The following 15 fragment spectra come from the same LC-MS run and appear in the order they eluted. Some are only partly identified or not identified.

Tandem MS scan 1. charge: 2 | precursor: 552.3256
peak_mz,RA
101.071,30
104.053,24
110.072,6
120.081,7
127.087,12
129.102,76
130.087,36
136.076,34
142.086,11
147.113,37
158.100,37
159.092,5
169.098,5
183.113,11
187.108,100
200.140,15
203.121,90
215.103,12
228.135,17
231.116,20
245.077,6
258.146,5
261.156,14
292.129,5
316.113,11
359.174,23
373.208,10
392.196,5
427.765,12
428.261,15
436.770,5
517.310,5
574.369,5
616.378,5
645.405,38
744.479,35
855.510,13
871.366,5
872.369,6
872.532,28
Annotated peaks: 203.12 -> a2; 129.10 -> y1-18; 645.41 -> y6; 147.11 -> y1; 130.09 -> y1-17; 744.48 -> y7; 101.07 -> immonium Q; 872.53 -> y8; 104.05 -> immonium M; 359.17 -> b3; 231.12 -> b2; 228.14 -> int. VQ; 428.26 -> y8-17^2; 200.14 -> int. VQ-28; 855.51 -> y8-17; 427.77 -> y8-18^2; 258.15 -> int. VAS; 436.77 -> y8^2; 574.37 -> y5
Best candidate: MVQVASRALK selected as M+1 (99%)
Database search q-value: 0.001 | Residues whose order the peaks leave open: M1-V2, S6-L9

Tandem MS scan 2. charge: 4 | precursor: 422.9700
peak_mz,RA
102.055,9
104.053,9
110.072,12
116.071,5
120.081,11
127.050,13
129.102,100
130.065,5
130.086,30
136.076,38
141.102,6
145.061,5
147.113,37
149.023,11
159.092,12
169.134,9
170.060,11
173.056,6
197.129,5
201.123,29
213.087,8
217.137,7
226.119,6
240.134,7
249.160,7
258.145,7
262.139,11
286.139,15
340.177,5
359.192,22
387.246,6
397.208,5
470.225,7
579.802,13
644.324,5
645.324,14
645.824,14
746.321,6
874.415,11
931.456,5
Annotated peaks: 129.10 -> y1-18; 147.11 -> y1; 130.09 -> y1-17; 359.19 -> y3; 286.14 -> b3; 645.82 -> y11^2 M+1; 645.32 -> y11^2; 579.80 -> y10^2; 262.14 -> y2; 874.42 -> y7; 104.05 -> immonium M; 102.06 -> immonium E; 470.23 -> y4-18; 258.15 -> a3; 746.32 -> y6
Best candidate: LGDIMGVKKEEEPDK selected as M+1 (99%)
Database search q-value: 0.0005 | Residues whose order the peaks leave open: L1-D3, G6-K8

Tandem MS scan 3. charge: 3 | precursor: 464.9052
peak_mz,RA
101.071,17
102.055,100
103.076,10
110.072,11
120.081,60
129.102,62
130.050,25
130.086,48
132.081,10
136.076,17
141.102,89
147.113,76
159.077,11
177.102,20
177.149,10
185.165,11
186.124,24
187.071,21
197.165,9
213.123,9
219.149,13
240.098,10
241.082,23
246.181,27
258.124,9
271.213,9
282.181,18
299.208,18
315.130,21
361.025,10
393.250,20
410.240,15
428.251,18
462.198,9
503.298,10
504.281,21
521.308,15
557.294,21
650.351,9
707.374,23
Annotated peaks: 102.06 -> immonium E; 141.10 -> b2-18^2; 147.11 -> y1; 129.10 -> y1-18; 120.08 -> immonium F; 130.09 -> y1-17; 246.18 -> y2; 186.12 -> b1; 707.37 -> y6; 504.28 -> y4-17; 557.29 -> b4; 315.13 -> int. GEQ; 187.07 -> int. EG; 393.25 -> y3; 428.25 -> b3; 299.21 -> b2; 282.18 -> b2-17; 101.07 -> immonium Q; 410.24 -> b3-18; 521.31 -> y4; 159.08 -> int. EG-28; 503.30 -> y4-18; 462.20 -> int. GEQF; 650.35 -> y5; 271.21 -> a2
Best candidate: [+57.0215]-KLEEEGEQFVK (85%) or another sequence or form (15%)
Error: +0.4 ppm | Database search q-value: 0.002 | Residues whose order the peaks leave open: none

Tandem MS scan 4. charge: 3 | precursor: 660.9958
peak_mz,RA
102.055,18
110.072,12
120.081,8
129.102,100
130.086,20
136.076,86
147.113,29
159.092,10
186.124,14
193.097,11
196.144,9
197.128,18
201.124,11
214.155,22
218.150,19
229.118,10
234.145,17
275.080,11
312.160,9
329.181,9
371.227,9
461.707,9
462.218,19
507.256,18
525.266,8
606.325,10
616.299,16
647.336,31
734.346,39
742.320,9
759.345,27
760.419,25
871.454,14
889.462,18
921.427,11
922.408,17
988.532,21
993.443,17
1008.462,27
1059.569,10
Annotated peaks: 129.10 -> y1-18; 136.08 -> immonium Y; 647.34 -> y6; 147.11 -> y1; 759.35 -> b6; 760.42 -> y7; 988.53 -> y9; 130.09 -> y1-17; 218.15 -> y2; 462.22 -> y4; 102.06 -> immonium E; 889.46 -> y8; 922.41 -> b7; 993.44 -> b8; 871.45 -> y8-18; 186.12 -> int. GK; 275.08 -> int. NC[+57.0215]; 201.12 -> y2-17; 1059.57 -> y10; 229.12 -> int. VE; 461.71 -> b7^2; 371.23 -> b3; 742.32 -> b6-17; 329.18 -> y3-18
Best candidate: KIENC[+57.0215]NYAVELGKN[+0.9840]EAK (98%)
Error: +1.7 ppm | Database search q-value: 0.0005 | Residues whose order the peaks leave open: K1-E3, N4-N6, G12-K13, N14-E15

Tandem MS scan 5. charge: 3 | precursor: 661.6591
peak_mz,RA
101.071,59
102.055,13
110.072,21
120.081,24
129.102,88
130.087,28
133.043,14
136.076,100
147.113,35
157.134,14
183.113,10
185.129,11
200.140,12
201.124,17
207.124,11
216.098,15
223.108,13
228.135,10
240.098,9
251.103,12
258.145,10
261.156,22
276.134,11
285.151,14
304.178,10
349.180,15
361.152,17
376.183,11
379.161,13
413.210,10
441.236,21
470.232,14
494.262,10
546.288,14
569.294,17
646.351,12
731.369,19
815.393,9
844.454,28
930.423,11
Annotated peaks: 136.08 -> immonium Y; 129.10 -> y1-18; 101.07 -> immonium Q; 147.11 -> y1; 130.09 -> y1-17; 120.08 -> immonium F; 110.07 -> immonium H; 441.24 -> b3; 569.29 -> b4; 349.18 -> b5^2; 470.23 -> b7^2; 285.15 -> b4^2; 102.06 -> immonium E; 200.14 -> int. NL-28; 930.42 -> y7; 276.13 -> int. FQ; 228.14 -> int. NL; 304.18 -> b2; 413.21 -> b6^2; 258.15 -> y2-18; 815.39 -> y6
Best candidate: RFHQQQNLDTFQYEK selected as M+1 (99%)
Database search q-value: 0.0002 | Residues whose order the peaks leave open: R1-F2, T10-E14

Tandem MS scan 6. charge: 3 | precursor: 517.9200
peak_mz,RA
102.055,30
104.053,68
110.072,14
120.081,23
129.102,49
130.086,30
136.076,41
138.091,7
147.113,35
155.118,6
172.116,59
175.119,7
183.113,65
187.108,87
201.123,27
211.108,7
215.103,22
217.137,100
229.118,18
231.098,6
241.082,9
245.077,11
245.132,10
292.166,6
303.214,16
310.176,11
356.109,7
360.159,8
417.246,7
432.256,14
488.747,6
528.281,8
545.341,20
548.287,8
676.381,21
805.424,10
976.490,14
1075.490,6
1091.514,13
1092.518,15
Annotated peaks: 217.14 -> a2; 104.05 -> immonium M; 129.10 -> y1-18; 147.11 -> y1; 102.06 -> immonium E; 130.09 -> y1-17; 676.38 -> y5; 545.34 -> y4; 303.21 -> y2; 1092.52 -> y9 M+1; 432.26 -> y3; 976.49 -> y8; 1091.51 -> y9; 805.42 -> y6; 245.13 -> b2; 360.16 -> b3; 488.75 -> y8^2
Best candidate: MLDVDGNEMIERK selected as M+2 (99%)
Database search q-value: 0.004 | Residues whose order the peaks leave open: M1-L2, G6-N7

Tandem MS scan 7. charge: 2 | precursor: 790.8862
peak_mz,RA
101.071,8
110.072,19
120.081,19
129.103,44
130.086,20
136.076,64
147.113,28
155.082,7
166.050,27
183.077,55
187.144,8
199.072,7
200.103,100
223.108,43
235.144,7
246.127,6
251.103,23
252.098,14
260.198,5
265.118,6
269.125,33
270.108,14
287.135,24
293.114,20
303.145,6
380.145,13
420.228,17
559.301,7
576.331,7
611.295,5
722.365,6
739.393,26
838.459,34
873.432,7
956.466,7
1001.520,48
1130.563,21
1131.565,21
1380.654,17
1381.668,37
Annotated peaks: 200.10 -> b2; 136.08 -> immonium Y; 183.08 -> b2-17; 1001.52 -> y7; 129.10 -> y1-18; 223.11 -> int. SY-28; 1381.67 -> y10 M+1; 838.46 -> y6; 269.13 -> b3-18; 147.11 -> y1; 739.39 -> y5; 287.14 -> b3; 251.10 -> int. SY; 1131.57 -> y8 M+1; 1130.56 -> y8; 130.09 -> y1-17; 293.11 -> int. YE; 1380.65 -> y10; 420.23 -> y3; 270.11 -> b3-17; 380.15 -> int. SYE; 101.07 -> immonium Q; 576.33 -> y4; 559.30 -> y4-17; 265.12 -> int. YE-28; 722.37 -> y5-17; 260.20 -> y2
Best candidate: AQSYEYVYRC[+57.0215]IK selected as M+1 (99%)
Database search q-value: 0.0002 | Residues whose order the peaks leave open: A1-Q2

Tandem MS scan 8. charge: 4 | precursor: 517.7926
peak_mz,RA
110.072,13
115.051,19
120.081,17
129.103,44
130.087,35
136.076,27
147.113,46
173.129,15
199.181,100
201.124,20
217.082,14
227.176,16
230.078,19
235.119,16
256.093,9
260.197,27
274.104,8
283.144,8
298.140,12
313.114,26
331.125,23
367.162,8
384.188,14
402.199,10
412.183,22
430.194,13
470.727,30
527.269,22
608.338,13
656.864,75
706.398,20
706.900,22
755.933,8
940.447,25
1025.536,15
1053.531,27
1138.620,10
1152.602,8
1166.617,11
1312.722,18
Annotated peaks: 199.18 -> a2; 656.86 -> y11^2; 147.11 -> y1; 129.10 -> y1-18; 130.09 -> y1-17; 260.20 -> y2; 136.08 -> immonium Y; 331.13 -> int. GGDT; 706.90 -> y12^2 M+1; 706.40 -> y12^2; 201.12 -> int. TV; 115.05 -> int. GG; 230.08 -> int. GGD; 1312.72 -> y11; 227.18 -> b2; 235.12 -> int. PH; 173.13 -> int. TV-28; 217.08 -> int. DT; 110.07 -> immonium H; 608.34 -> y10^2; 256.09 -> int. GDT-18; 274.10 -> int. GDT; 755.93 -> y13^2
Best candidate: IIGGDTVVPHSRPYMALLK selected as M+1 (90%)
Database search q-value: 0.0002 | Residues whose order the peaks leave open: G3-T6, H10-L17

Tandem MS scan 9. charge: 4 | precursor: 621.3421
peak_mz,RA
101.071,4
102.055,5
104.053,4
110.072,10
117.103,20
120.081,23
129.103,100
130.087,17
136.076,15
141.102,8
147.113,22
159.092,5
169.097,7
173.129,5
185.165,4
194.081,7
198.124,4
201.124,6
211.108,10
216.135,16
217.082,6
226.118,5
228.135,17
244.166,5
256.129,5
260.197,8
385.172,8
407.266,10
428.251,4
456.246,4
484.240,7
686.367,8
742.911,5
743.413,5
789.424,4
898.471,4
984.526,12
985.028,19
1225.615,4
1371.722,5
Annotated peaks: 129.10 -> y1-18; 120.08 -> immonium F; 147.11 -> y1; 985.03 -> y17^2 M+1; 228.14 -> b2; 130.09 -> y1-17; 136.08 -> immonium Y; 984.53 -> y17^2; 211.11 -> b2-17; 407.27 -> y3; 686.37 -> y11^2; 260.20 -> y2; 385.17 -> int. PASE; 484.24 -> int. PASEV; 743.41 -> y12^2 M+1; 256.13 -> int. PAS; 1371.72 -> y11; 102.06 -> immonium E; 742.91 -> y12^2; 101.07 -> immonium Q; 898.47 -> b9
Best candidate: VQASKPASEVISEYSRKVDFLK selected as M+1 (90%)
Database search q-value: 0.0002 | Residues whose order the peaks leave open: V1-Q2, A3-K5, P6-E9, S12-D19

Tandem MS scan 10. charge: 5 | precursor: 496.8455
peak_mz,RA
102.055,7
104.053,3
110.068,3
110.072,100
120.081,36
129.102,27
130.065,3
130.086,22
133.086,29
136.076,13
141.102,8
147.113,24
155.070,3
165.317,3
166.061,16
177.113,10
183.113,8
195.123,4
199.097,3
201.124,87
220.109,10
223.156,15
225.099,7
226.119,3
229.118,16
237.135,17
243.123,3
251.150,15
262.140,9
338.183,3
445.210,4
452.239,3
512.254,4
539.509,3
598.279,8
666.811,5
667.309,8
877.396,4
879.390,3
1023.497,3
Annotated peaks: 110.07 -> immonium H; 201.12 -> a2; 120.08 -> immonium F; 129.10 -> y1-18; 147.11 -> y1; 130.09 -> y1-17; 237.14 -> int. VH; 229.12 -> b2; 223.16 -> int. HL-28; 251.15 -> int. HL; 262.14 -> y2; 598.28 -> y10^2; 667.31 -> y11^2 M+1; 225.10 -> int. SH; 666.81 -> y11^2; 512.25 -> y8^2; 104.05 -> immonium M; 452.24 -> b8^2; 338.18 -> int. HLS; 1023.50 -> y8
Best candidate: DLVHLSHTMLHGDGTNRWFDK selected as M+1 (90%)
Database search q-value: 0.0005 | Residues whose order the peaks leave open: D1-L2, V3-T8, M9-L10, G12-D13, G14-F19

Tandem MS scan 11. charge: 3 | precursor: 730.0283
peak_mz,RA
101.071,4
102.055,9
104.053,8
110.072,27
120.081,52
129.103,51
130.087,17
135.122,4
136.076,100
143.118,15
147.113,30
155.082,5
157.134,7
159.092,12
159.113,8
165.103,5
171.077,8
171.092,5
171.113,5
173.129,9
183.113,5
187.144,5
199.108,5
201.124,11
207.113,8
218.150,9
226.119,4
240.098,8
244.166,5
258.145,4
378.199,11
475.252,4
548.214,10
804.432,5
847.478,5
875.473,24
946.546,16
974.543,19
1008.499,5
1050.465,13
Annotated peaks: 136.08 -> immonium Y; 129.10 -> y1-18; 147.11 -> y1; 875.47 -> b8; 974.54 -> b9; 130.09 -> y1-17; 946.55 -> a9; 143.12 -> int. VA-28; 1050.47 -> y10; 159.09 -> immonium W; 201.12 -> y2-17; 218.15 -> y2; 102.06 -> immonium E; 104.05 -> immonium M; 207.11 -> a2; 171.11 -> int. VA; 847.48 -> a8; 804.43 -> b7; 101.07 -> immonium Q; 475.25 -> y4; 258.15 -> int. SVA
Best candidate: AYNLRSVAVYGGGSMWEQAK selected as M+1 (90%)
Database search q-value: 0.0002 | Residues whose order the peaks leave open: A1-V7, G11-W16, E17-Q18

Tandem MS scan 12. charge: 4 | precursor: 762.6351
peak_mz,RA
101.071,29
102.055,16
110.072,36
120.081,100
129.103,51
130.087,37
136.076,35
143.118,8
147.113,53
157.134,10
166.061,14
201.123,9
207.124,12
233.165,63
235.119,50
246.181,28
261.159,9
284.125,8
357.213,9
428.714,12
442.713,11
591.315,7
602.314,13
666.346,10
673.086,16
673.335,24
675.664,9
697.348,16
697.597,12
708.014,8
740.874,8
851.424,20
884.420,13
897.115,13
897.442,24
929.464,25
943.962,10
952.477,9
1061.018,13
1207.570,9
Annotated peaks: 120.08 -> immonium F; 233.17 -> a2; 147.11 -> y1; 129.10 -> y1-18; 235.12 -> int. PH; 130.09 -> y1-17; 110.07 -> immonium H; 136.08 -> immonium Y; 101.07 -> immonium Q; 246.18 -> y2; 929.46 -> y24^3; 673.34 -> y23^4 M+1; 851.42 -> y22^3; 102.06 -> immonium E; 673.09 -> y23^4; 697.35 -> y24^4; 897.12 -> y23^3; 207.12 -> int. PH-28; 697.60 -> y24^4 M+1; 666.35 -> y5; 261.16 -> b2; 357.21 -> y3-17; 284.13 -> int. PEG
Best candidate: LFPHC[+57.0215]GRLYPEGLAQLARADDYEQVK selected as M+1 (50%) or LFPHC[+57.0215]GRLYPEGLAQ[+0.9840]LARADDYEQVK (5%) or another sequence or form (45%)
The extra dalton could be deamidation or an isotope peak.

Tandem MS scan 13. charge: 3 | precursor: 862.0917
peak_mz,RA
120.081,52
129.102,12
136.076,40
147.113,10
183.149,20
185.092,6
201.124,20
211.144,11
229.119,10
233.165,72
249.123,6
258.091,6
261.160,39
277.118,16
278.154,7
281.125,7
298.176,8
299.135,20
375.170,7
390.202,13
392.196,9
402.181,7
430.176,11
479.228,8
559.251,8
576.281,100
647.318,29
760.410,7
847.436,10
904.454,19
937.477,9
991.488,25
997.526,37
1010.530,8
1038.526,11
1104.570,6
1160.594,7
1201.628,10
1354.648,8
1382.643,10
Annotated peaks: 576.28 -> y5; 233.17 -> a2; 120.08 -> immonium F; 136.08 -> immonium Y; 261.16 -> b2; 647.32 -> y6; 991.49 -> y10; 183.15 -> int. PL-28; 201.12 -> int. LS; 299.14 -> int. PSN; 904.45 -> y9; 277.12 -> int. FE; 390.20 -> b3; 129.10 -> y1-18; 430.18 -> int. PSNM; 211.14 -> int. PL; 1038.53 -> b8; 147.11 -> y1; 1201.63 -> y12; 1382.64 -> b11; 847.44 -> y8; 229.12 -> int. LD; 392.20 -> y3; 937.48 -> b7; 1010.53 -> a8; 479.23 -> y4; 298.18 -> int. SPL; 559.25 -> y5-17; 1354.65 -> a11; 375.17 -> y3-17; 281.13 -> int. PSN-18; 760.41 -> y7; 278.15 -> y2; 258.09 -> int. PC[+57.0215]; 185.09 -> int. SP; 249.12 -> int. FE-28; 1104.57 -> y11
Best candidate: IFEYLDRTPC[+57.0215]SPLSGSLAPSNMK selected as M+1 (99%)
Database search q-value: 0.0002 | Residues whose order the peaks leave open: I1-F2, Y4-R7, P9-S11

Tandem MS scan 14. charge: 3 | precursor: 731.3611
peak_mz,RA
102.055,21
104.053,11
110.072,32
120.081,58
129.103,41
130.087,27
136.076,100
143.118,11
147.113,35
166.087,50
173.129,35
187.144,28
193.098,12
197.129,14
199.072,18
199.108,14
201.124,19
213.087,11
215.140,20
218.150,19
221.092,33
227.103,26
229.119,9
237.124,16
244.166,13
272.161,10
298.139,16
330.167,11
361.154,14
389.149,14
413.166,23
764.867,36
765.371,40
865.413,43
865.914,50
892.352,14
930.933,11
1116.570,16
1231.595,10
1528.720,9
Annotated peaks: 136.08 -> immonium Y; 129.10 -> y1-18; 765.37 -> y13^2 M+1; 764.87 -> y13^2; 147.11 -> y1; 221.09 -> b2; 130.09 -> y1-17; 413.17 -> int. DPEA; 102.06 -> immonium E; 218.15 -> y2; 201.12 -> y2-17; 1116.57 -> y9; 298.14 -> int. PEA; 193.10 -> a2; 330.17 -> int. TLD; 272.16 -> int. GLT; 1231.60 -> y10; 1528.72 -> y13
Best candidate: YGLTLDPEADSEYLSRYAK selected as M+1 (90%)
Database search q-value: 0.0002 | Residues whose order the peaks leave open: Y1-G2, L3-D6, P7-A9, S11-Y17

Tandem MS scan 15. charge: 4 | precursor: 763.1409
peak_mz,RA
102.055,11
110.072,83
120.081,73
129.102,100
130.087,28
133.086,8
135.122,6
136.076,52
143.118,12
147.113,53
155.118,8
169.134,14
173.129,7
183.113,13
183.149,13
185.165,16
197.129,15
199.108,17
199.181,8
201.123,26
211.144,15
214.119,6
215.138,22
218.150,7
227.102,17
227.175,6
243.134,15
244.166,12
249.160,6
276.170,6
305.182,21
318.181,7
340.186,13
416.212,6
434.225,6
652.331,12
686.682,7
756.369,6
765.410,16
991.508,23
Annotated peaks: 129.10 -> y1-18; 110.07 -> immonium H; 120.08 -> immonium F; 147.11 -> y1; 136.08 -> immonium Y; 130.09 -> y1-17; 201.12 -> y2-17; 991.51 -> y9; 215.14 -> int. EL-28; 305.18 -> y3; 227.10 -> int. PE; 199.11 -> int. PE-28; 765.41 -> y7; 243.13 -> int. EL; 183.11 -> b2-17; 340.19 -> int. PEL; 652.33 -> y6; 102.06 -> immonium E; 218.15 -> y2; 214.12 -> int. NV; 416.21 -> y4-18; 434.23 -> y4
Best candidate: KADNVVNIARYLYHGNNNPELAFESAK selected as M+2 (85%) or another sequence or form (15%)
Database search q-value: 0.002 | Residues whose order the peaks leave open: K1-N18, P19-E20, A22-F23

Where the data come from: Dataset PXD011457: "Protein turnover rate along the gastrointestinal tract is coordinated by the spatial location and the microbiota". Sampled organism(s): Mus musculus. Sample details: fraction: SAX fraction pH 3. Peptides were produced with trypsin as the protease. MS/MS fragmentation: HCD.